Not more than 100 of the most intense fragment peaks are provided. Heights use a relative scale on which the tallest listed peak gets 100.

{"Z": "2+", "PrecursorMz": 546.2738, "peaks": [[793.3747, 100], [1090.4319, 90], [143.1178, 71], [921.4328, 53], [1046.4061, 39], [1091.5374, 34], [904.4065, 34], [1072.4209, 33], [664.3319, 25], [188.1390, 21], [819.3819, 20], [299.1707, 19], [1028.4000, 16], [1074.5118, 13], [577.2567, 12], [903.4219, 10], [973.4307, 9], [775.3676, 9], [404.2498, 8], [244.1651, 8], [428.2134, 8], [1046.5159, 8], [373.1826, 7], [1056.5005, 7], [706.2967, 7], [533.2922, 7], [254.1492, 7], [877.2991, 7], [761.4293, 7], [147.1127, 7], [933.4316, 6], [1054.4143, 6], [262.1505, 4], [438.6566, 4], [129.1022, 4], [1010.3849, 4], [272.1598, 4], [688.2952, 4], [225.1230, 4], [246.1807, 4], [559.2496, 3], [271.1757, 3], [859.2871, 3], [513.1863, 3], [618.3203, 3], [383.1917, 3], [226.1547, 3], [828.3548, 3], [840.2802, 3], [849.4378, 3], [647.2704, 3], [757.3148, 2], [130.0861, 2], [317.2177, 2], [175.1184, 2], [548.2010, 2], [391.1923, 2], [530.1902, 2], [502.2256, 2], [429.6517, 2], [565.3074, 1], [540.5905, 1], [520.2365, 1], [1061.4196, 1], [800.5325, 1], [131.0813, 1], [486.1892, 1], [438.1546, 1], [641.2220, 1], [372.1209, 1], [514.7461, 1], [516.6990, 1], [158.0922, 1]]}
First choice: [Carbamidomethyl]-LQEMESAVK (85%)
Theoretical neutral mass: 1090.5329 Da; Matched intensity: 51%; Backbone bonds with an ion: 8 of 8; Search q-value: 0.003; Protein: Myosin-9 (Myh9, Q8VDD5); Residues: 1794-1802; Precursor neutral mass: 1090.533 Da; Order not fixed by the main ion series: none
Fragment ions: 129.1022: y1-H2O+ | 130.0861: y1-NH3+ | 143.1178: a1+ | 147.1127: y1+ | 246.1807: y2+ | 271.1757: a2+ | 299.1707: b2+ | 317.2177: y3+ | 404.2498: y4+ | 428.2134: b3+ | 533.2922: y5+ | 559.2496: b4+ | 664.3319: y6+ | 688.2952: b5+ | 757.3148: b6-H2O+ | 775.3676: y7-H2O+ | 793.3747: y7+ | 828.3548: b7-H2O+ | 903.4219: y8-H2O+ | 904.4065: y8-NH3+ | 921.4328: y8+ | 1091.5374: p+

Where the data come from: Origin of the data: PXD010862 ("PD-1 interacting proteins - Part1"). Species: Mus musculus. Sample conditions: material: CD4+ effector T cells; extract: Strep-Tactin affinity purification of PD-1 complexes. Protein cleavage by trypsin. The mass spectrometer was Orbitrap Fusion Lumos. The software merged each recognised isotope cluster into one peak at charge 1.